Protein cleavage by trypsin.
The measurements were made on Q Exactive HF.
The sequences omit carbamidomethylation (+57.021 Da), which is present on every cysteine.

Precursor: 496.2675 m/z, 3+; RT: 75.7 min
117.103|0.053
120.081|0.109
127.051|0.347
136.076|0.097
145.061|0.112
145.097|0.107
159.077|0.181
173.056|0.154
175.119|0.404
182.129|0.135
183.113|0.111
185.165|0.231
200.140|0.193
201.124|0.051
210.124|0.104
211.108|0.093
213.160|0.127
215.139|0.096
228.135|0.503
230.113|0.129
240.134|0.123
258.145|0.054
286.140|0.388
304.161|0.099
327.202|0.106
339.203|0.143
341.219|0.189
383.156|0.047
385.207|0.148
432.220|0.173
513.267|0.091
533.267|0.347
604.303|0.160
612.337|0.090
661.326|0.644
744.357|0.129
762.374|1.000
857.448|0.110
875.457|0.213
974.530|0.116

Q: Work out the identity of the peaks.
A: y(1) = 175.12; y(2) = 304.16; y(3) = 432.22; y(4) = 533.27; y(5) = 604.30; y(6) = 661.33; y(7) = 762.37; y(8) = 875.46; y(9) = 974.53; b(2) = 173.06; b(3) = 286.14; b(4) = 385.21; b(5) = 513.27; b(6) = 612.34; y(7)-H2O = 744.36; y(8)-H2O = 857.45; a(2) = 145.06; a(3) = 258.15; internal TG = 159.08; internal LV-CO = 185.17; internal VQ-CO = 200.14; internal LV = 213.16; internal IT = 215.14; internal VQ = 228.14; internal TQ = 230.11; internal VQV = 327.20; internal LVQ = 341.22

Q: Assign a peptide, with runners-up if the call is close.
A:
- GDLVQVITGATQER - confident

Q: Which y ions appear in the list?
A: y1, y2, y3, y4, y5, y6, y7, y8 and y9.

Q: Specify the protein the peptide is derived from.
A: 50S ribosomal protein L24 (rplX, A0ACD4B493, Microbacterium maritypicum), residues 7 to 20.

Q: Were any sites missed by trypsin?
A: Count: 0.

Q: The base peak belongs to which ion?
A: m/z 762.374 corresponds to y(7), i.e. the last 7 residues (TGATQER), charge 1+.